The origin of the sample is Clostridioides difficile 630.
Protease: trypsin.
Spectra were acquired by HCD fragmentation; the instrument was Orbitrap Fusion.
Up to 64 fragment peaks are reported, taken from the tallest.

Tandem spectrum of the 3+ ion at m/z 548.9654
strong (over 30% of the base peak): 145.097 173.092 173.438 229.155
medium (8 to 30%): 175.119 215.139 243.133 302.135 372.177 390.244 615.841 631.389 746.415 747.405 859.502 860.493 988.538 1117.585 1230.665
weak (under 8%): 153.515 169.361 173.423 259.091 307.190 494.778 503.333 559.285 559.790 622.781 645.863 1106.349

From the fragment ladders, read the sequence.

For the precursor at m/z 548.9654 in charge state 3+, the neutral mass is 1643.874 Da.

The y series is read from the C-terminus and starts from water plus a proton (19.018):
y1 175.119: +156.101 = R
y3 390.244: +215.125 = tentatively K + S, order unknown
y4 503.333: +113.089 = L/I
y5 631.389: +128.056 = Q
y6 746.415: +115.026 = D
y7 859.502: +113.087 = L/I
y8 988.538: +129.036 = E
y9 1117.585: +129.047 = E
y10 1230.665: +113.080 = L/I
Remainder from the last y ion to MH+: 414.22 = an unread stretch

b series from the N-terminal end, starting value H+ (1.007):
b2 173.092: +172.085 = tentatively A + T, order unknown
b3 302.135: +129.043 = E

b 302.135 plus y 1230.665 differs from the neutral mass plus two protons by 113.09 = L/I

That gives [172.085 Da]ELLEELDQL[215.125 Da]R; these steps do not settle the rest. Each L may be isoleucine.

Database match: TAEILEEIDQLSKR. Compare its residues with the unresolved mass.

172.085 = TA (calculated 172.085)
215.125 = SK (calculated 215.127)
Total: 1643.873 Da calculated, 1643.874 Da from the precursor.

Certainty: almost certain
What each peak is: 145.097 a2+ | 173.092 b2+ | 175.119 y1+ | 215.139 internal EI-CO | 243.133 internal EI | 259.091 internal EE | 302.135 b3+ | 307.190 y5-H2O++ | 372.177 internal LEE | 390.244 y3+ | 494.778 y8++ | 503.333 y4+ | 559.285 y9++ | 559.790 y9++ iso1 | 615.841 y10++ | 631.389 y5+ | 746.415 y6+ | 859.502 y7+ | 988.538 y8+ | 1117.585 y9+ | 1230.665 y10+